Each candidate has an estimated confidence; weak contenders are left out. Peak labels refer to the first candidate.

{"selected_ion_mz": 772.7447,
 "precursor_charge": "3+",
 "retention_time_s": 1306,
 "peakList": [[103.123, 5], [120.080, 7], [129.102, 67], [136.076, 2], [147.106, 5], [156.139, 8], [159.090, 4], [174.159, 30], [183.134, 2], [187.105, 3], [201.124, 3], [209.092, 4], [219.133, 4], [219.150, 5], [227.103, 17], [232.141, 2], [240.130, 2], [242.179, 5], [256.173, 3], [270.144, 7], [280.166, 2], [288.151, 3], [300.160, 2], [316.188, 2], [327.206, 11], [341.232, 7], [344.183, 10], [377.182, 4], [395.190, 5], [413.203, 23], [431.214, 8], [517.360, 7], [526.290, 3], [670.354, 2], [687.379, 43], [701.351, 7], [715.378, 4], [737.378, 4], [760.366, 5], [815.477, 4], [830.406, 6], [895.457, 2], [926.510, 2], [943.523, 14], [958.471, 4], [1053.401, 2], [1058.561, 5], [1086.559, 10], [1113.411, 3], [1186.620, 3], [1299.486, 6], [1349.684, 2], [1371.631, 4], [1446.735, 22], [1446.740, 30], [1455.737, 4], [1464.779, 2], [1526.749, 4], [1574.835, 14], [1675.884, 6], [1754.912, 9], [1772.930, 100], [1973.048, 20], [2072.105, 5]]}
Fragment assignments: 687.38: y7; 815.48: y8 +K; 1058.56: y10 +DQ; 1186.62: y11 +Q; 1349.68: y12 +Y; 1446.74: y13 +P; 1574.84: y14 +K; 1675.88: y15 +T; 1772.93: y16 +P; 1973.05: y18 +SI; 2072.11: y19 +V; 344.18: b3 +[Acetyl]-TTV; 431.21: b4 +S; 670.35: y7-NH3; 926.51: y9-NH3; 1754.91: y16-H2O; 227.10: b2-H2O; 413.20: b4-H2O; 526.29: b5-H2O; 316.19: a3; 201.12: int TV; 327.21: int PTK; 715.38: int PTKPYQ; 760.37: int PYQDQK; 136.08: Y immonium
Candidate: [Acetyl]-TTVSIPTKPYQDQKPGTSGLR [very strong]
PTMs: acetylation on the N-terminus
Formula: C101H166N28O34
Error: +0.1 ppm
Intensity explained: 53%
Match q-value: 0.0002
Observed mass: 2315.212 Da
Stretches of unproven order: T1-T2, D12-Q13, P15-R21

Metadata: Proteins were proteolysed with trypsin.